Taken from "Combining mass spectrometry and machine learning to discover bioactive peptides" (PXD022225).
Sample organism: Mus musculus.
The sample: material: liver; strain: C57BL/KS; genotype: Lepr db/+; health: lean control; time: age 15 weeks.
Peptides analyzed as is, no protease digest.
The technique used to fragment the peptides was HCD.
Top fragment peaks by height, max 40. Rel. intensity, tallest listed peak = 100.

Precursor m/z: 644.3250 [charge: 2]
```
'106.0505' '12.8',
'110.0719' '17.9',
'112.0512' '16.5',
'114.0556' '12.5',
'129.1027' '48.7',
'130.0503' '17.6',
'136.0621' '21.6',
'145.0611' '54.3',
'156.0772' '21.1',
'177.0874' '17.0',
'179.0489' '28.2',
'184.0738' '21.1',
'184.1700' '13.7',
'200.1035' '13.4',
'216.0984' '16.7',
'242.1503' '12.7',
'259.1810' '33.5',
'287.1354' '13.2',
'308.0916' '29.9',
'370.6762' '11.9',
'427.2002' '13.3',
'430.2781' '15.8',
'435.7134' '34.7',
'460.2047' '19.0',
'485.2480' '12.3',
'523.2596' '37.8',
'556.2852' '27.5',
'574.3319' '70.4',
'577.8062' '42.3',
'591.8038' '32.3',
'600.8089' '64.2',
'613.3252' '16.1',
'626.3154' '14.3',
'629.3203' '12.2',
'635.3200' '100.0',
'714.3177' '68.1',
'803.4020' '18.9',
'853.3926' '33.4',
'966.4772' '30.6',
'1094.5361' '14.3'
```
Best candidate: [+42.0106]-ASQRNDRIQAS
Estimated confidence: near certain, 99%
Modified residues: acetylation on the N-terminus
Calculated monoisotopic mass: 1286.6327 Da
Explained intensity: 50%
Bonds covered: 6 of 10
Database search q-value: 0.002
Fragment annotation:
y1: 106.0505
b1: 114.0556
y2: 177.0874
int QA: 200.1035
int SQ: 216.0984
int IQ: 242.1503
y3-H2O: 287.1354
b7-NH3++: 427.2002
b7++: 435.7134
b4: 485.2480
b9++: 556.2852
y5: 574.3319
b10++: 591.8038
prec-H2O++: 635.3200
b6: 714.3177
y7: 803.4020
b7-NH3: 853.3926
b8-NH3: 966.4772
b9-NH3: 1094.5361